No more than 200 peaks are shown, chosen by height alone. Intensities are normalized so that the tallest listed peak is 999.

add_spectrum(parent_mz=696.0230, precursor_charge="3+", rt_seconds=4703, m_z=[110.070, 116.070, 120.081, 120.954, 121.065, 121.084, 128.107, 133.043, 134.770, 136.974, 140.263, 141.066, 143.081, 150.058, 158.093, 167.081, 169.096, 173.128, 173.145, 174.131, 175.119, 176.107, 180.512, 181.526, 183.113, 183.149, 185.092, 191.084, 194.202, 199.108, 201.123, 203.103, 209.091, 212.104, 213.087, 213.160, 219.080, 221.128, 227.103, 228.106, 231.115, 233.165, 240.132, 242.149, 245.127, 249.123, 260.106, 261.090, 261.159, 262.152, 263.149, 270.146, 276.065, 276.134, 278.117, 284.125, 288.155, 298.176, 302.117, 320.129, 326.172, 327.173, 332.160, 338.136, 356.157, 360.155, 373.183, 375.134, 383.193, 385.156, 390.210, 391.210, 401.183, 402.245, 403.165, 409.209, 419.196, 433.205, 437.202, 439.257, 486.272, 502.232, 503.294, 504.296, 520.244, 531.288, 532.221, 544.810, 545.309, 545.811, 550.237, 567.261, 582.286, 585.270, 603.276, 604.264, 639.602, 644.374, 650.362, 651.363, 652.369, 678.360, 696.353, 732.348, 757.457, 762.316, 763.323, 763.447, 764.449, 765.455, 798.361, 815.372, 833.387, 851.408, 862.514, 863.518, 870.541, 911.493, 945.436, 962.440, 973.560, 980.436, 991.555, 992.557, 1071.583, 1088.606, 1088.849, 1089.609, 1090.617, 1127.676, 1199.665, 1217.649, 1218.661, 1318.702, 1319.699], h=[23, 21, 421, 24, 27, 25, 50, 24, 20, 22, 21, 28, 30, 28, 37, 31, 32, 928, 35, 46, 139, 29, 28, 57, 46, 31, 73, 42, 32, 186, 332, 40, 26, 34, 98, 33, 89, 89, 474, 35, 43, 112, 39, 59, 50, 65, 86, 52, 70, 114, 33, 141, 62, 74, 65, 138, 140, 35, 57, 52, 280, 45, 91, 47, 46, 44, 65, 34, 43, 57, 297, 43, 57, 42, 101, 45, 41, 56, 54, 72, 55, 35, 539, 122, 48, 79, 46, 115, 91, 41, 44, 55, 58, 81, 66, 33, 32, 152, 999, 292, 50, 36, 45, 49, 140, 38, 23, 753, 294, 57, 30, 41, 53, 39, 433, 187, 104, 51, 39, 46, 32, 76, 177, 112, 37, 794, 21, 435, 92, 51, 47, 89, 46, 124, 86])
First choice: SISMTTFTEPEVLFLQSR 0.99
PTMs: none; Mass error: +0.9 ppm; Share of listed intensity explained: 76%; Bonds covered: 15 of 17
Interpreted peaks: 120.08 = F immonium | 121.08 = F immonium+i | 158.09 = y1-NH3 | 173.13 = a2 | 174.13 = a2+i | 175.12 = y1 | 183.11 = b2-H2O | 185.09 = int TT-H2O | 191.08 = int SM-CO | 199.11 = int EP-CO | 201.12 = b2 | 203.10 = int TT | 209.09 = int EP-H2O | 213.16 = int VL | 219.08 = int SM | 221.13 = int TF-CO | 227.10 = int EP | 228.11 = int EP+i | 231.12 = int TF-H2O | 233.17 = int LF-CO | 242.15 = int LQ | 245.13 = y2-NH3 | 249.12 = int TF | 261.16 = int LF | 262.15 = y2 | 270.15 = b3-H2O | 288.16 = b3 | 302.12 = int SMT-H2O | 320.13 = int SMT | 326.17 = int PEV | 327.17 = int PEV+i | 373.18 = y3-NH3 | 390.21 = y3 | 391.21 = y3+i | 401.18 = b4-H2O | 419.20 = b4 | 439.26 = int PEVL | 486.27 = y4-NH3 | 502.23 = b5-H2O | 503.29 = y4 | 504.30 = y4+i | 520.24 = b5 | 544.81 = y9^2 | 545.31 = y9^2+i | 545.81 = y9^2+2i | 603.28 = b6-H2O | 650.36 = y5 | 651.36 = y5+i | 652.37 = y5+2i | 763.45 = y6 | 764.45 = y6+i | 765.46 = y6+2i | 862.51 = y7 | 863.52 = y7+i | 980.44 = b9-H2O | 991.56 = y8 | 992.56 = y8+i | 1071.58 = y9-NH3 | 1088.61 = y9 | 1089.61 = y9+i | 1090.62 = y9+2i | 1217.65 = y10 | 1218.66 = y10+i | 1318.70 = y11 | 1319.70 = y11+i

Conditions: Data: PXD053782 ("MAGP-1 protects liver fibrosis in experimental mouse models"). The sample was sourced from Mus musculus. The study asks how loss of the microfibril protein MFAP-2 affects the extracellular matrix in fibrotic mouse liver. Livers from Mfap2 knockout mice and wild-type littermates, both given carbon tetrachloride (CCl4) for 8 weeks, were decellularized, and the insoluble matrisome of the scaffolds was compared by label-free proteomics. enzyme=trypsin. Spectra were acquired by HCD fragmentation; the instrument was LTQ Orbitrap Elite.